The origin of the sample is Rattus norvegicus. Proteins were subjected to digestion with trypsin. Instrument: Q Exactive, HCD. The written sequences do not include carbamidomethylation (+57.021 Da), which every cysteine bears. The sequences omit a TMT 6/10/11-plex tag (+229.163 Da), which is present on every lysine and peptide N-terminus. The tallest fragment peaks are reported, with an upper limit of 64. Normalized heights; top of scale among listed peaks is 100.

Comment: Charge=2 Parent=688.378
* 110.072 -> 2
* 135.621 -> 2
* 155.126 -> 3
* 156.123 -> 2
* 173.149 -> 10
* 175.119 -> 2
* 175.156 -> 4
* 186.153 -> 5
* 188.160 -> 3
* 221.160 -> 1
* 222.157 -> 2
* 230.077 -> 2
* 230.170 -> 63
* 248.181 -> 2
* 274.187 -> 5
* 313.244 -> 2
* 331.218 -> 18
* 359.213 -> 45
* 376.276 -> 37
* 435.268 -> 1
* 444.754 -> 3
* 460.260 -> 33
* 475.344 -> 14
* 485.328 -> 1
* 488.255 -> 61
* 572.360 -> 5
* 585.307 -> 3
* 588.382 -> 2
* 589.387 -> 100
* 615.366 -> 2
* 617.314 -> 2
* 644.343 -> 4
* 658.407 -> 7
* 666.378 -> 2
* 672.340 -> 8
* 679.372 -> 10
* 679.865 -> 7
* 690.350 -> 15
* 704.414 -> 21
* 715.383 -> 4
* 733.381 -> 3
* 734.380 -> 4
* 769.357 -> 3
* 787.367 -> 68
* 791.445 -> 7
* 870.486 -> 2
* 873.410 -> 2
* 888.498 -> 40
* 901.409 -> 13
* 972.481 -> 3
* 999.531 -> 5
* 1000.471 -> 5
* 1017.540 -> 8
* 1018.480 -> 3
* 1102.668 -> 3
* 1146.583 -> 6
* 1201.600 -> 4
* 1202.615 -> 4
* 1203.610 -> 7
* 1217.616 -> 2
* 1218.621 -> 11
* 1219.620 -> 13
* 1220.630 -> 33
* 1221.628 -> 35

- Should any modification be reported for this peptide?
  Modified: yes (deamidation on N5).

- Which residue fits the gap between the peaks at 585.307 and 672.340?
  The gap comes to 87.033. The residue that fits is serine (S), residue mass 87.032.

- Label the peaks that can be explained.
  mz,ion
230.08,int N[+0.9840]N
230.17,intact tag
331.22,a1
359.21,b1
376.28,y1
444.75,y6++
460.26,a2
475.34,y2
488.26,b2
572.36,y3-NH3
585.31,b3
589.39,y3
644.34,a4
672.34,b4
679.37,prec-H2O++
679.87,prec-NH3++
704.41,y4
769.36,b5-H2O
787.37,b5
791.45,y5
870.49,y6-H2O
873.41,a6
888.50,y6
901.41,b6
972.48,a7
999.53,y7-H2O
1000.47,b7
1017.54,y7

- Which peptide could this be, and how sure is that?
  EEPSN[+0.9840]NVK
Certainty: 99%
Other possibilities: nothing close

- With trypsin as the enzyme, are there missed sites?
  Count: 0.

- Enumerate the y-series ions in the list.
  y1, y2, y3, y4, y5, y6 and y7.

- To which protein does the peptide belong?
  Importin subunit beta-1 (Kpnb1, P52296), residues 183 to 190.